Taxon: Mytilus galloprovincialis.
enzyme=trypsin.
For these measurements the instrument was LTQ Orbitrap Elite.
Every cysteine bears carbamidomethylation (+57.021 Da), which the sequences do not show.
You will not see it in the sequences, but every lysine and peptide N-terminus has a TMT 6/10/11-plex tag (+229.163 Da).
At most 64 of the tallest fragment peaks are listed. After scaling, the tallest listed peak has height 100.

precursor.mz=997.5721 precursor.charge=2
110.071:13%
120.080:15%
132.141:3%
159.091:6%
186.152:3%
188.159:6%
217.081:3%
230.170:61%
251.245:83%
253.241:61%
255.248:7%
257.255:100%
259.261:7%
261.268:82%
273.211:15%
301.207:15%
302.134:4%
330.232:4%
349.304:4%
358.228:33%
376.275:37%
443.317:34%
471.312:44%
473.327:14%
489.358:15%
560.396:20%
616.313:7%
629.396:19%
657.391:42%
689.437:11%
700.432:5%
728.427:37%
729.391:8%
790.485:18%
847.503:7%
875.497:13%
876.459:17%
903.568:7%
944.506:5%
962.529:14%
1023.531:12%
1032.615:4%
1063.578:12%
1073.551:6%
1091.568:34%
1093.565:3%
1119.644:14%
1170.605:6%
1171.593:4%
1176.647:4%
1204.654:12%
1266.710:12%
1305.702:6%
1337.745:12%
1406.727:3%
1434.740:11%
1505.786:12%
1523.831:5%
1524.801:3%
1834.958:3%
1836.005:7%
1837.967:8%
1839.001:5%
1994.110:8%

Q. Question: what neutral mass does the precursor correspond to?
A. 1993.130 Da. Working: subtract the proton mass 1.00728 from the m/z, then multiply by 2.

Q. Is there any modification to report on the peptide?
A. No, nothing to report.

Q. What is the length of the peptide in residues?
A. The peptide is 14 residues long.

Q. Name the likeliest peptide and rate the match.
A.
* AGLWAFSEITEAIK: 99%

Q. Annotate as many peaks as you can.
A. [(376.275, "y1"), (489.358, "y2"), (560.396, "y3"), (689.437, "y4"), (790.485, "y5"), (903.568, "y6"), (1032.615, "y7"), (1119.644, "y8"), (1266.710, "y9"), (1337.745, "y10"), (1523.831, "y11"), (301.207, "b1"), (358.228, "b2"), (471.312, "b3"), (657.391, "b4"), (728.427, "b5"), (875.497, "b6"), (962.529, "b7"), (1091.568, "b8"), (1204.654, "b9"), (1305.702, "b10"), (1434.740, "b11"), (1505.786, "b12"), (1073.551, "b8-H2O"), (273.211, "a1"), (330.232, "a2"), (443.317, "a3"), (629.396, "a4"), (700.432, "a5"), (847.503, "a6"), (1063.578, "a8"), (217.081, "int SE"), (302.134, "int TEA"), (120.080, "F immonium"), (159.091, "W immonium"), (230.170, "cleaved tag")]